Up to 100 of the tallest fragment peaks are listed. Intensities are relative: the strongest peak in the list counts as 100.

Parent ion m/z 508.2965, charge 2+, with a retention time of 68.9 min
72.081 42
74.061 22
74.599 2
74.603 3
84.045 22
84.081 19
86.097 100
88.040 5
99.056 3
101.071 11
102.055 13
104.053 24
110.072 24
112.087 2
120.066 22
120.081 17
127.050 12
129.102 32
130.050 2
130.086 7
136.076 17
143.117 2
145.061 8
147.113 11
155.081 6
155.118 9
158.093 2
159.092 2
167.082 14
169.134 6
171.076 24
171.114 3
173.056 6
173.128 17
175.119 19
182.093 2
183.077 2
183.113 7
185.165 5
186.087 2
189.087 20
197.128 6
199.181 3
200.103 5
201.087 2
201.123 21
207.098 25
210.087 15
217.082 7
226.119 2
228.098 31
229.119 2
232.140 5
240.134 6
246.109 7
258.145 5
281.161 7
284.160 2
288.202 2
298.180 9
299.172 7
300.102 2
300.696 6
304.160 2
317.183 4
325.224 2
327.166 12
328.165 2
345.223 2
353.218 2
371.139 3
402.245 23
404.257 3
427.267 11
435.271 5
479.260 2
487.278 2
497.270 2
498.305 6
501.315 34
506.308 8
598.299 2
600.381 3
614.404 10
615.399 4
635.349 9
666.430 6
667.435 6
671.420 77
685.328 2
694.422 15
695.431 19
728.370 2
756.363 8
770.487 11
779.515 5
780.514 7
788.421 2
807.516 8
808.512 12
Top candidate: GSTVGIVGLGR
Certainty: 99%
Modified residues: none | Elemental formula: C43H78N14O14 | Explained intensity: 41% | Bonds covered: 9 of 10 | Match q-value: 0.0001 | Organism: Nematostella vectensis | Neutral mass: 1014.578 Da
Fragment annotation: [(72.08, "immonium V"), (74.06, "immonium T"), (86.10, "immonium L/I"), (112.09, "immonium R-NH3"), (127.05, "b2-H2O"), (145.06, "b2"), (158.09, "y1-NH3"), (175.12, "y1"), (228.10, "b3-H2O"), (232.14, "y2"), (240.13, "TVG-H2O internal"), (246.11, "b3"), (258.15, "TVG internal"), (327.17, "b4-H2O"), (345.22, "y3"), (402.25, "y4"), (427.27, "y9-H2O^2+"), (497.27, "b6-H2O"), (501.32, "y5"), (614.40, "y6"), (671.42, "y7"), (770.49, "y8")]

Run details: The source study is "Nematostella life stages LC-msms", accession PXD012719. Species sampled: Nematostella vectensis. Peptides were generated by digestion with trypsin. Acquired on Q Exactive with HCD.